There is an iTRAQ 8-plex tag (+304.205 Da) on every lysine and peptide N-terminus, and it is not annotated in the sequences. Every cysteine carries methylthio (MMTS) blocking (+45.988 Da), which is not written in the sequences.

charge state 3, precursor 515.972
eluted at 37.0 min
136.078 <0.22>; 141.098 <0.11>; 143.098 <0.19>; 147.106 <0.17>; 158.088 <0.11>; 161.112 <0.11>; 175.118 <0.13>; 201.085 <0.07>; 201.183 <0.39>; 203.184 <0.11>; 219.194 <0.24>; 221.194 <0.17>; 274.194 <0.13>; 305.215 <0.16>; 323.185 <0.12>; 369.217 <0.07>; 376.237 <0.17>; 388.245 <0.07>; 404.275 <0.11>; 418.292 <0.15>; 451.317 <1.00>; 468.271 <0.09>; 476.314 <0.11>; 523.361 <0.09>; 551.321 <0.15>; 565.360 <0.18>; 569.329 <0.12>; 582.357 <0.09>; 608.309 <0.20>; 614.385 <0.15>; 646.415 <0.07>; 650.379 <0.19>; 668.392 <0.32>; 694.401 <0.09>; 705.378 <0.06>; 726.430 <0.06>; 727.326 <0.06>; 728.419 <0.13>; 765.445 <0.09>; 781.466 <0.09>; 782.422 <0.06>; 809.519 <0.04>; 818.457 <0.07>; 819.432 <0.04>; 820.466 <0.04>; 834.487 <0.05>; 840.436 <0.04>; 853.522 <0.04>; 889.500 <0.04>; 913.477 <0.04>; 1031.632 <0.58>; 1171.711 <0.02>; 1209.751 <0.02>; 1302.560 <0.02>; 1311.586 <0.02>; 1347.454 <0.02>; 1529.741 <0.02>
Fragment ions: 136.078 immonium Y; 305.215 intact tag; 451.317 y1; 468.271 b1; 551.321 b2-H2O; 565.360 y2; 569.329 b2; 650.379 b3-H2O; 668.392 b3; 694.401 y3; 765.445 y4; 781.466 b4; 834.487 b5-H2O
Proposed sequence: YTVLAENK
Posterior probability: 99%
Mods: only the fixed ones
Theoretical neutral mass: 1544.9024 Da
Intensity explained: 37%
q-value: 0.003
Source protein: Splicing factor, suppressor of white-apricot homolog (SFSWAP, Q12872)
Position in protein: 265-272
Measured neutral mass: 1544.894 Da

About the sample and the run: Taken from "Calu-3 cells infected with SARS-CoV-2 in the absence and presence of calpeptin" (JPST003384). The sample was taken from Homo sapiens. Sample conditions: strain: Calu-3; material: cells. The protein sample was treated with trypsin for digestion. Instrument: TripleTOF 5600.